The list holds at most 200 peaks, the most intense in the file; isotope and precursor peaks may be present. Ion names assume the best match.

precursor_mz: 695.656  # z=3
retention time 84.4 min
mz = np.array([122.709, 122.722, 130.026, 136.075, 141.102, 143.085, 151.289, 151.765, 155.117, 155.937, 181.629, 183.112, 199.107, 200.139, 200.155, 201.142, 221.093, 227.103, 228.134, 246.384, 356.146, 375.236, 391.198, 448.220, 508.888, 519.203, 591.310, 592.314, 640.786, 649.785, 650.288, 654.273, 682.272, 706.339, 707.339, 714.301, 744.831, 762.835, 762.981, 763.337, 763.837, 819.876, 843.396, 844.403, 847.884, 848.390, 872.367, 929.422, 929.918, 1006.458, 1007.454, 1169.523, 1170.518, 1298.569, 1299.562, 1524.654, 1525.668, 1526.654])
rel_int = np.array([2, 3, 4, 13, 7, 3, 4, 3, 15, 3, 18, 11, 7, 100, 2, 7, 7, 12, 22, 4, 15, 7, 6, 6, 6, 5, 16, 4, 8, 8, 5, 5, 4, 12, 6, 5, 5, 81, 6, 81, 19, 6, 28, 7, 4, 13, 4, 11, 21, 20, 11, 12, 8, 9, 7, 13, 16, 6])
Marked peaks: 375.236 [y3 +LSR], 591.310 [y5 +SE], 706.339 [y6 +D], 843.396 [y7 +H], 1006.458 [y8 +Y], 1169.523 [y9 +Y], 1298.569 [y10 +E], 649.785 [y10^2], 714.301 [y11^2 +E], 1524.654 [y12 +P], 762.835 [y12^2], 847.884 [y14^2 +GL], 929.422 [y15^2 +Y], 228.134 [b2 +NI], 391.198 [b3 +Y], 448.220 [b4 +G], 640.786 [y10-18^2], 200.139 [a2], 199.107 [int(PE-28)], 221.093 [int(YG)], 227.103 [int(PE)], 356.146 [int(PEE)], 682.272 [int(PEEYY)], 136.075 [immonium Y], 201.142 [a2 iso1], 592.314 [y5 iso1], 650.288 [y10^2 iso1], 707.339 [y6 iso1], 763.337 [y12^2 iso1], 763.837 [y12^2 iso2], 844.403 [y7 iso1], 929.918 [y15^2 iso1], 1007.454 [y8 iso1], 1170.518 [y9 iso1], 1299.562 [y10 iso1], 1525.668 [y12 iso1]
Leading candidate: NIYGLPEEYYHDSELSR, high, 99%
Mods: none | Molecular formula: C93H133N23O32 | Matched intensity: 82% | Neutral mass: 2083.946 Da | Cleavage: one end was not made by the enzyme

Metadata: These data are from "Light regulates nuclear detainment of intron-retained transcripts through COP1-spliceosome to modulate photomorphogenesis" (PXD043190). The sample was taken from Arabidopsis thaliana. The proteins were cleaved with trypsin. Instrument and fragmentation method: Orbitrap Fusion, HCD.